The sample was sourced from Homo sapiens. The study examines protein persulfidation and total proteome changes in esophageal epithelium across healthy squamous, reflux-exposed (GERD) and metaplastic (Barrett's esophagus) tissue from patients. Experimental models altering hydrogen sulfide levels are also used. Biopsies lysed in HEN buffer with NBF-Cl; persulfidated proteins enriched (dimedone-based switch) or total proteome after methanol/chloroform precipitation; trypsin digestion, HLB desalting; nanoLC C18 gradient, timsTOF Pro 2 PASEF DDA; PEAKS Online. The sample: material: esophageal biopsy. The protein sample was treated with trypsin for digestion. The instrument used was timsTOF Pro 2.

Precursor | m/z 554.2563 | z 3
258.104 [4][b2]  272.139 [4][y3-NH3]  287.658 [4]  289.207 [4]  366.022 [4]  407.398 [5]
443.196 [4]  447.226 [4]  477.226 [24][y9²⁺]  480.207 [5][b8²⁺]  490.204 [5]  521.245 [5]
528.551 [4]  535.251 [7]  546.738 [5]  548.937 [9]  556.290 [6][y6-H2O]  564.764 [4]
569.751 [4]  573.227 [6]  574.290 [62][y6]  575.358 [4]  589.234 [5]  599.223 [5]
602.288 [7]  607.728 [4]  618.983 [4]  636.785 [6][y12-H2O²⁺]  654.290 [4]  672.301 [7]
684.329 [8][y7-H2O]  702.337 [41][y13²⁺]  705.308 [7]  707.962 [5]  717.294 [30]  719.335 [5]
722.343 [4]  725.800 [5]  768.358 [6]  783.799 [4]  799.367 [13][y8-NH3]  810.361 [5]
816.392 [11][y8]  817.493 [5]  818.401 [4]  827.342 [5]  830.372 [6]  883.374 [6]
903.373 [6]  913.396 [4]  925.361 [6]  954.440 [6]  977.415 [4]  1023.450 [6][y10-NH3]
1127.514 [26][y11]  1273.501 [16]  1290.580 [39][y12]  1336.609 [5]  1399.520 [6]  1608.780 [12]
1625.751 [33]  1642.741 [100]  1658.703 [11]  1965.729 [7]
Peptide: QEIYSSHNQPSTGGR
Posterior probability: 0.99
Alternatives: none in contention
Modifications: none
Molecular formula: C68H105N23O26
Theoretical neutral mass: 1659.7601 Da
Mass error: -7.8 ppm
Bond coverage: 7 of 14
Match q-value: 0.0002
Protein match: Protein POF1B (POF1B, Q8WVV4)
Residues: 529-543
Precursor neutral mass: 1659.747 Da